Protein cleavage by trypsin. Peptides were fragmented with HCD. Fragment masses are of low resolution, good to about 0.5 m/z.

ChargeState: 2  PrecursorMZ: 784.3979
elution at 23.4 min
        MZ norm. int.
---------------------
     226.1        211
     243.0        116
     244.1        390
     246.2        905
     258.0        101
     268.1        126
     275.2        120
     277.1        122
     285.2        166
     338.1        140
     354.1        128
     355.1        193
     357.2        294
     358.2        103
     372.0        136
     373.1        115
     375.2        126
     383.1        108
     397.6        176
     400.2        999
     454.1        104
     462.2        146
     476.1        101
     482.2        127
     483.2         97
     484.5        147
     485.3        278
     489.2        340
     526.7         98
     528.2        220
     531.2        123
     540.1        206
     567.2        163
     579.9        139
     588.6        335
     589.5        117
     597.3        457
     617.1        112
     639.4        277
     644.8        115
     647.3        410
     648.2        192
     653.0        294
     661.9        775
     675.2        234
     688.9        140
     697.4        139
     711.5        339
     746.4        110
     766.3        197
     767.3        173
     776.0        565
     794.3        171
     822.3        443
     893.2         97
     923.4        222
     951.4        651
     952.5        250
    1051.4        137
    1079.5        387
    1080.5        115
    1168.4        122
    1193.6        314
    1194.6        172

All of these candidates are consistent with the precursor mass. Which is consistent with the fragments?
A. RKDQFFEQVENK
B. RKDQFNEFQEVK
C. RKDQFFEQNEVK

Selected: C, RKDQFFEQNEVK.

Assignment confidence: near certain
Identified fragments:
* 246.2 = y2
* 268.1 = b2-NH3
* 285.2 = b2
* 357.2 = y3-H2O
* 375.2 = y3
* 383.1 = b3-NH3
* 400.2 = b3
* 489.2 = y4
* 528.2 = b4
* 597.3 = b9(2+)
* 647.3 = a5
* 661.9 = b10(2+)
* 675.2 = b5
* 711.5 = b11(2+)
* 746.4 = y6
* 822.3 = b6
* 923.4 = a7
* 951.4 = b7
* 952.5 = b7 iso1
* 1079.5 = b8
* 1080.5 = b8 iso1
* 1168.4 = y9
* 1193.6 = b9
* 1194.6 = b9 iso1